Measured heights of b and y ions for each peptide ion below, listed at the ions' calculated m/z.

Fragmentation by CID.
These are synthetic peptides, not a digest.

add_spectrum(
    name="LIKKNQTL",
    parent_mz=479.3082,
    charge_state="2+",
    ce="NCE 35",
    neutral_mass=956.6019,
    mzs=[227.1754, 233.1496, 242.1863, 299.2078, 302.1767, 355.2704, 361.2082, 363.2371, 366.2242, 413.7609, 422.7662, 483.3653, 597.4083, 603.3461, 725.4669, 731.4410, 826.5145, 844.5251],
    intensities=[229, 80, 17, 5, 5, 39, 12, 25, 873, 652, 801, 10, 36, 324, 117, 999, 133, 34],
    assignment=["b2", "y2", "b4^2+", "b5^2+", "y5^2+", "b3", "y3", "b6^2+", "y6^2+", "b7^2+", "y7^2+", "b4", "b5", "y5", "b6", "y6", "b7", "y7"]
)

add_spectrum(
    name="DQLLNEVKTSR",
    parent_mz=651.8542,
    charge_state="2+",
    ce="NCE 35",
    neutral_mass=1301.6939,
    mzs=[244.0928, 262.1510, 357.1768, 360.2060, 363.1987, 417.2274, 470.2609, 473.7694, 491.2936, 521.2824, 530.3115, 584.3038, 590.3621, 594.3408, 713.3464, 719.4046, 812.4149, 833.4476, 940.5098, 946.5316, 1041.5575, 1059.6157, 1128.5895],
    intensities=[485, 56, 406, 4, 250, 47, 87, 126, 317, 35, 602, 27, 354, 896, 131, 255, 86, 999, 15, 652, 59, 288, 22],
    assignment=["b2", "y2", "b3", "y6^2+", "y3", "y7^2+", "b4", "y8^2+", "y4", "b9^2+", "y9^2+", "b5", "y5", "y10^2+", "b6", "y6", "b7", "y7", "b8", "y8", "b9", "y9", "b10"]
)

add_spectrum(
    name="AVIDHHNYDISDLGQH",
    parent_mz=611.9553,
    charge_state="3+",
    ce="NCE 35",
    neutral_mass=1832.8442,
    mzs=[171.0820, 171.1128, 284.1353, 284.1969, 285.1375, 328.6536, 337.1745, 341.1568, 385.1956, 394.1959, 399.2238, 442.7090, 454.2408, 475.7276, 524.2407, 533.2410, 536.2827, 569.2678, 581.2622, 589.7831, 633.2991, 649.7916, 656.2998, 673.3416, 690.8126, 718.3211, 747.3546, 769.3839, 775.8346, 775.8654, 787.3846, 832.3766, 839.8947, 881.9108, 884.4108, 950.4479, 1047.4741, 1065.4749, 1161.5171, 1178.5588, 1265.5909, 1298.5760, 1380.6179, 1550.6619, 1550.7234],
    intensities=[1, 1, 16, 16, 4, 9, 6, 72, 21, 106, 16, 3, 310, 239, 103, 999, 23, 149, 51, 173, 100, 28, 471, 79, 712, 209, 119, 222, 292, 292, 37, 785, 282, 13, 198, 21, 41, 59, 15, 12, 2, 11, 4, 1, 1],
    assignment=["y3^2+", "b2", "y2", "b3", "y5^2+", "y6^2+", "b6^2+", "y3", "y7^2+", "b7^2+", "b4", "y8^2+", "y4", "b8^2+", "y9^2+", "b9^2+", "b5", "y5", "y10^2+", "b10^2+", "b11^2+", "y11^2+", "y6", "b6", "b12^2+", "y12^2+", "b13^2+", "y7", "y13^2+", "b14^2+", "b7", "y14^2+", "b15^2+", "y15^2+", "y8", "b8", "y9", "b9", "y10", "b10", "b11", "y11", "b12", "y13", "b14"]
)

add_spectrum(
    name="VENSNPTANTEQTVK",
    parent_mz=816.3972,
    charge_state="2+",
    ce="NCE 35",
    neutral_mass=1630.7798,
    mzs=[229.1183, 246.1812, 343.1612, 347.2289, 410.2140, 430.1932, 445.7325, 475.2875, 496.2564, 544.2361, 601.8042, 604.3301, 641.2889, 645.3203, 702.3417, 705.3777, 742.3366, 766.8630, 813.3737, 819.4207, 890.4578, 927.4166, 991.5055, 1028.4644, 1088.5582, 1157.5070, 1202.6012, 1285.5656, 1289.6332, 1386.6132, 1403.6761, 1485.6816],
    intensities=[4, 4, 28, 39, 10, 26, 12, 33, 1, 163, 11, 38, 16, 6, 81, 78, 24, 20, 2, 8, 81, 23, 51, 8, 999, 21, 82, 11, 33, 12, 11, 38],
    assignment=["b2", "y2", "b3", "y3", "y7^2+", "b4", "y8^2+", "y4", "y9^2+", "b5", "y11^2+", "y5", "b6", "y12^2+", "y13^2+", "y6", "b7", "y14^2+", "b8", "y7", "y8", "b9", "y9", "b10", "y10", "b11", "y11", "b12", "y12", "b13", "y13", "b14"]
)

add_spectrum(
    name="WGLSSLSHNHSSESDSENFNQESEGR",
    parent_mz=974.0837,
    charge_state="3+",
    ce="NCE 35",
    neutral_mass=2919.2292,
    mzs=[353.1617, 357.1921, 361.1830, 410.1832, 444.2242, 448.2150, 531.2562, 540.7389, 560.2701, 577.2576, 603.7861, 605.2602, 644.3402, 647.3022, 648.7762, 705.3162, 706.2897, 711.8235, 731.3723, 749.8057, 755.3395, 812.8530, 819.3591, 856.3690, 857.8430, 868.4312, 901.3590, 920.8903, 966.4276, 969.8884, 977.9117, 982.4741, 1026.9099, 1051.4459, 1080.4705, 1095.4393, 1108.4674, 1119.5330, 1138.9554, 1172.4967, 1195.4974, 1206.5651, 1209.5131, 1237.0179, 1280.5341, 1282.5294, 1293.5970, 1296.5450, 1339.0715, 1345.0553, 1373.5660, 1411.5720, 1422.6396, 1498.6041, 1509.6718, 1624.6986, 1627.6466, 1711.7307, 1714.6787, 1801.7107, 1840.7733, 1938.7697],
    intensities=[6, 41, 83, 23, 17, 251, 33, 11, 79, 242, 130, 18, 45, 60, 29, 280, 107, 326, 36, 46, 141, 999, 681, 218, 112, 164, 107, 651, 366, 2, 36, 45, 182, 577, 606, 176, 288, 170, 483, 327, 183, 56, 224, 371, 171, 519, 17, 603, 31, 367, 69, 127, 50, 204, 23, 54, 62, 10, 74, 38, 21, 6],
    assignment=["y6^2+", "b3", "y3", "y7^2+", "b4", "y4", "b5", "y9^2+", "b10^2+", "y5", "b11^2+", "y10^2+", "b6", "b12^2+", "y11^2+", "y6", "y12^2+", "b13^2+", "b7", "y13^2+", "b14^2+", "b15^2+", "y7", "b16^2+", "y15^2+", "b8", "y16^2+", "b17^2+", "y8", "y17^2+", "b18^2+", "b9", "y18^2+", "b19^2+", "y9", "y19^2+", "b20^2+", "b10", "y20^2+", "b21^2+", "y21^2+", "b11", "y10", "b22^2+", "b23^2+", "y23^2+", "b12", "y11", "y24^2+", "b24^2+", "b25^2+", "y12", "b13", "y13", "b14", "b15", "y14", "b16", "y15", "y16", "b17", "y17"]
)

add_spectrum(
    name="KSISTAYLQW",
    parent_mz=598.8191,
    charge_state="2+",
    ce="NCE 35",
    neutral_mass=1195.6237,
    mzs=[205.0972, 216.1343, 259.1526, 294.6712, 329.2183, 333.1557, 376.2029, 416.2504, 432.7449, 446.2398, 496.7742, 517.2980, 588.3351, 609.3031, 680.3402, 751.3985, 781.3879, 864.4825, 868.4199, 981.5040, 992.5411, 1068.5360],
    intensities=[275, 5, 1, 1, 33, 180, 6, 34, 63, 125, 116, 65, 157, 63, 50, 287, 36, 413, 52, 12, 999, 2],
    assignment=["y1", "b2", "b5^2+", "b6^2+", "b3", "y2", "b7^2+", "b4", "b8^2+", "y3", "b9^2+", "b5", "b6", "y4", "y5", "b7", "y6", "b8", "y7", "y8", "b9", "y9"]
)

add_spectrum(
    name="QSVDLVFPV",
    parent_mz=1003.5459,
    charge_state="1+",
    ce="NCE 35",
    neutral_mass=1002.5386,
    mzs=[315.1663, 362.2074, 430.1932, 461.2758, 543.2773, 574.3599, 642.3457, 689.3868, 788.4553, 789.4141, 875.4873, 886.4669],
    intensities=[4, 86, 44, 13, 59, 40, 376, 24, 17, 999, 1, 78],
    assignment=["b3", "y3", "b4", "y4", "b5", "y5", "b6", "y6", "y7", "b7", "y8", "b8"]
)